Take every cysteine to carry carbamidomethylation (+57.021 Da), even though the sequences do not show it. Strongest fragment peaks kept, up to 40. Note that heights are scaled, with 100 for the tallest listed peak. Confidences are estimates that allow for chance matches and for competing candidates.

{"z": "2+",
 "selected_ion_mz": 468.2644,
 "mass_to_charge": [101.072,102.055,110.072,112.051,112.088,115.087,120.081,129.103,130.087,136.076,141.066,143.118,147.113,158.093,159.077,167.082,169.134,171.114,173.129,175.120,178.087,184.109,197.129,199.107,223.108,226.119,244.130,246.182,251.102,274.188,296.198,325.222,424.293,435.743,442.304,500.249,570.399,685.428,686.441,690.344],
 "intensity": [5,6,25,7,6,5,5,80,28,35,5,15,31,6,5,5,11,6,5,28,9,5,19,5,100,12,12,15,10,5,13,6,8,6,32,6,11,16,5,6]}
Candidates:
  SYDKPVVK (prob. 99%)
Modified residues: none | Molecular formula: C43H70N10O13 | Share of listed intensity explained: 70% | Bond coverage: 5 of 7 | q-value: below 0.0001 | From protein: Eukaryotic translation initiation factor 3 subunit D (NCU07380, Q7S2I2) | Position in protein: 233-240
Ion assignments: y1-H2O (129.103), y1-NH3 (130.087), immonium Y (136.076), y1 (147.113), internal PV-CO (169.134), internal PV (197.129), a2 (223.108), internal DK (244.130), y2 (246.182), b2 (251.102), internal PVV (296.198), internal KPV (325.222), y4-H2O (424.293), y4 (442.304), y5 (570.399), y6 (685.428), b6 (690.344)

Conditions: Derived from Neurospora crassa. Experimental condition: strain: FGSC 2489; genotype: wild type; medium: Vogel's salts, pre-grown on 2% sucrose; treatment: D-xylose; dose: 2 mM; time: 2 minute. Digestion enzyme: trypsin. The instrument was Q Exactive.